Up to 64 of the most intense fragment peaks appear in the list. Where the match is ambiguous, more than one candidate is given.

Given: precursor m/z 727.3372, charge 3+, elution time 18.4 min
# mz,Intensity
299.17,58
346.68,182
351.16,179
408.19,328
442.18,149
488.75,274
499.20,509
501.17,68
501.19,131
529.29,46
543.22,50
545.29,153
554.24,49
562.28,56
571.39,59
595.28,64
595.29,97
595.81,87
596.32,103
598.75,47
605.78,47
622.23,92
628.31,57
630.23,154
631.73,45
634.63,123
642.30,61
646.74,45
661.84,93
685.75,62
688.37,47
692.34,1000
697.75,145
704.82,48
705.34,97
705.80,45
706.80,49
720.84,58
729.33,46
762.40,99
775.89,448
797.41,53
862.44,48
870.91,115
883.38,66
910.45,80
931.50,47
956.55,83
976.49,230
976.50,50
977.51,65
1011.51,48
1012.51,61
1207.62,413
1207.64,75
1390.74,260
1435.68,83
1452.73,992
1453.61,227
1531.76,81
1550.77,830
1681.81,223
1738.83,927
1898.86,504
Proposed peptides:
1) (pyro)-EGIC(cam)GMC(cam)SLTINGIPHGPER, probability 0.70
Peak labels: {"y5": 595.29, "y6": 692.34, "y6²⁺": 346.68, "y8": 862.44, "y9": 976.49, "y9²⁺": 488.75, "y10²⁺": 545.29, "y11²⁺": 595.81, "y13": 1390.74, "y14": 1550.77, "y14²⁺": 775.89, "y15": 1681.81, "y16": 1738.83, "y17": 1898.86, "b4": 442.18, "b5": 499.20, "b6": 630.23, "y11²⁺+i": 596.32}

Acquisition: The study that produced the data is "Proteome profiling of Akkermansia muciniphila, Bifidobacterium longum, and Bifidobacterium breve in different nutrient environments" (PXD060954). Origin (species): Akkermansia muciniphila ATCC BAA-835. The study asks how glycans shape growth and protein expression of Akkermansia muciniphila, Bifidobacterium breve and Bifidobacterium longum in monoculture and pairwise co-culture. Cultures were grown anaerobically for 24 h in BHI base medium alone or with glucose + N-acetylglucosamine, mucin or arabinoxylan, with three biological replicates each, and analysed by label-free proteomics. Protein cleavage by trypsin. Data acquired on timsTOF Pro.